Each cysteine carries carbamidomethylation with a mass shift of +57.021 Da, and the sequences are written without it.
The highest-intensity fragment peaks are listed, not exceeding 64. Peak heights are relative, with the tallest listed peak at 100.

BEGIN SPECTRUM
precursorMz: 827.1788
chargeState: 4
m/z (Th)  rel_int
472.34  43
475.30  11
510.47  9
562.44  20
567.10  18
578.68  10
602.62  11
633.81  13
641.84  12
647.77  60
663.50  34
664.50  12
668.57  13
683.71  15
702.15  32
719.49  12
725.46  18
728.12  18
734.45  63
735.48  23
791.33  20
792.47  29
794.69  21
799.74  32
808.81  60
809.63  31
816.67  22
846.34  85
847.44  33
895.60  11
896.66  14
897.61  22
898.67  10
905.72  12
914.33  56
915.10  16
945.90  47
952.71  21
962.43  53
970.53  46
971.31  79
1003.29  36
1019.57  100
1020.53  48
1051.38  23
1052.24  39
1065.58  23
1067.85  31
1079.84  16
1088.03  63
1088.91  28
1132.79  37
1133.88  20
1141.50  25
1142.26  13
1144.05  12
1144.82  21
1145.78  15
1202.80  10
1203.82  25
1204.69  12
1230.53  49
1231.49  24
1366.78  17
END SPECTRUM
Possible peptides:
1. [Delta:H(2)C(2)]-KGFIPVNDKFETNVPNIYAIGDIATSHYR	80%
Peak labels:
m/z 472.34: b4
m/z 475.30: y3
m/z 510.47: y9²⁺
m/z 562.44: y4
m/z 567.10: y10²⁺
m/z 602.62: y11²⁺
m/z 647.77: b17³⁺
m/z 663.50: y5
m/z 664.50: y5 iso1
m/z 668.57: b6
m/z 702.15: b12²⁺ or b18³⁺
m/z 734.45: y6
m/z 735.48: y6 iso1
m/z 808.81: b14²⁺
m/z 846.34: y15²⁺
m/z 895.60: y16²⁺
m/z 897.61: b8
m/z 898.67: b8 iso1
m/z 914.33: b16²⁺
m/z 945.90: y25³⁺
m/z 952.71: y17²⁺
m/z 962.43: y8
m/z 970.53: b17²⁺
m/z 1003.29: y18²⁺
m/z 1019.57: y9
m/z 1020.53: y9 iso1
m/z 1052.24: b18²⁺
m/z 1067.85: y19²⁺
m/z 1088.03: b19²⁺
m/z 1132.79: y10
m/z 1133.88: y10 iso1
m/z 1141.50: y20²⁺
m/z 1144.05: b20²⁺
m/z 1203.82: y11
m/z 1204.69: y11 iso1
m/z 1230.53: b22²⁺
m/z 1366.78: y12

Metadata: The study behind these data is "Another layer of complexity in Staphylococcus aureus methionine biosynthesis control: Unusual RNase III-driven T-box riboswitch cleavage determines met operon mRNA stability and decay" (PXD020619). Source organism: Staphylococcus aureus subsp. aureus str. Newman. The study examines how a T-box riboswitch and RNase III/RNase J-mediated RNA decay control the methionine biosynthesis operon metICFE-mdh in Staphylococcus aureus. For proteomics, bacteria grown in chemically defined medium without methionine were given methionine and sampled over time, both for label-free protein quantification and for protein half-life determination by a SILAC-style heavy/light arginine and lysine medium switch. Sample details: strain: Newman; material: cells; medium: chemically defined medium without methionine; treatment: methionine addition after methionine deprivation; dose: 10 mM methionine. The enzyme used for digestion was trypsin. Fragment masses are of low resolution, good to about 0.5 m/z.